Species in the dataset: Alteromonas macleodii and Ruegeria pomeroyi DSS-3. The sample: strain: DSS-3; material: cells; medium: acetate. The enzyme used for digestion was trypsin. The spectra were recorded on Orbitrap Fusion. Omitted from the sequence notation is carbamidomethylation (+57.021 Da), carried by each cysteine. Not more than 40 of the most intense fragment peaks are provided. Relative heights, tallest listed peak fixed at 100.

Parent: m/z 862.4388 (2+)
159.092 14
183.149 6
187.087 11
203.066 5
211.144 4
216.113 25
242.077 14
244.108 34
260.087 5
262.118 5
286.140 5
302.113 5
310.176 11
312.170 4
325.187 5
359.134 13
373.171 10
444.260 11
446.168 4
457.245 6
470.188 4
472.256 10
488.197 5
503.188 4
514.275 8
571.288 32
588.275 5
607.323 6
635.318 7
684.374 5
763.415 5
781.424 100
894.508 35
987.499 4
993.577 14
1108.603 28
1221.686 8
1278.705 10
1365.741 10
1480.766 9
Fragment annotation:
y2	310.176
y3	457.245
y5	571.288
y6	684.374
y7	781.424
y8	894.508
y9	993.577
y10	1108.603
y11	1221.686
y12	1278.705
y13	1365.741
y14	1480.766
b2	244.108
b3	359.134
b4	446.168
b5	503.188
a2	216.113
LP-CO internal	183.149
DS internal	203.066
LP internal	211.144
DSG-H2O internal	242.077
DSG internal	260.087
GGF internal	262.118
GLD internal	286.140
WD internal	302.113
PIGG internal	325.187
DSGL internal	373.171
PIGGF internal	472.256
PIGGFY internal	635.318
imm(W)	159.092
Peptide call: GWDSGLDVLPIGGFYK
Estimated probability: 99%
Modifications: none | Chemical formula: C82H118N18O23 | Precursor error: +0.8 ppm | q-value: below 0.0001 | Precursor neutral mass: 1722.863 Da | Stretches of unproven order: G1-W2, Y15-K16